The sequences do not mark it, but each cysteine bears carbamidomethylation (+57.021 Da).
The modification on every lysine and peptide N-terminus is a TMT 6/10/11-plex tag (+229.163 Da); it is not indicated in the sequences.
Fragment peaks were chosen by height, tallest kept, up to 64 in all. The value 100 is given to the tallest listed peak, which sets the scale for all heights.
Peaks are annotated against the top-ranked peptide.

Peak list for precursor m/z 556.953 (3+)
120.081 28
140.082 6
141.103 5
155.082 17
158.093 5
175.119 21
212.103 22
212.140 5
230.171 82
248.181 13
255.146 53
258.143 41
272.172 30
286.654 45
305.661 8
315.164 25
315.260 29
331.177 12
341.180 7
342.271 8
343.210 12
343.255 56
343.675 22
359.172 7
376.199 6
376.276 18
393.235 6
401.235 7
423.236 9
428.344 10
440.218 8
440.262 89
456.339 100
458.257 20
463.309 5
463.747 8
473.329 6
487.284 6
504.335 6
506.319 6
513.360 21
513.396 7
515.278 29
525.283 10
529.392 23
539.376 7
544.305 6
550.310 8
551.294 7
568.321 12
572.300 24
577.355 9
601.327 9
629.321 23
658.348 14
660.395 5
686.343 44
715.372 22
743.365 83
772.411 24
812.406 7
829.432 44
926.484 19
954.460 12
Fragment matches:
- y1, 175.119
- y2, 272.172
- y3, 343.210
- y4, 440.262
- y5, 568.321
- y7, 772.411
- y8, 829.432
- y9, 926.484
- y9(2+), 463.747
- b3, 401.235
- b4, 458.257
- b5, 515.278
- b6, 572.300
- b7, 629.321
- b8, 686.343
- b9, 743.365
- b12, 954.460
- y1-NH3, 158.093
- y2-NH3, 255.146
- y4-NH3, 423.236
- y5-NH3, 551.294
- y8-NH3, 812.406
- a5, 487.284
- a6, 544.305
- a7, 601.327
- a8, 658.348
- a9, 715.372
- int GP, 155.082
- int GGP, 212.103
- int PGGF, 359.172
- F immonium, 120.081
- tag ion, 230.171
First choice: GGGGGGGGGPGGFQPAPR, 99%
Mods: only the fixed ones | Elemental formula: C68[13C]4H110N23[15N]O22 | Share of listed intensity explained: 59% | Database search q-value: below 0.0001 | Source protein: Transcriptional regulator protein Pur-beta (Purb, O35295) | Location: 11-28 | Neutral mass: 1667.837 Da

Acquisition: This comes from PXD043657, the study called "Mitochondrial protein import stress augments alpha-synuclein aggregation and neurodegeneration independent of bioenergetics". The biological material was derived from Mus musculus. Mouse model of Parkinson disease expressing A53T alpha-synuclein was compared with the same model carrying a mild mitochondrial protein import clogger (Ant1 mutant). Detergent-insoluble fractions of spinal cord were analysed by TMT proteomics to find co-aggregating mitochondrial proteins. Experimental condition: material: spinal cord, Triton X-100 insoluble fraction; extract: 0.5% Triton X-100 insoluble fraction. Protein digestion was performed with trypsin. Data were collected on Orbitrap Fusion Lumos.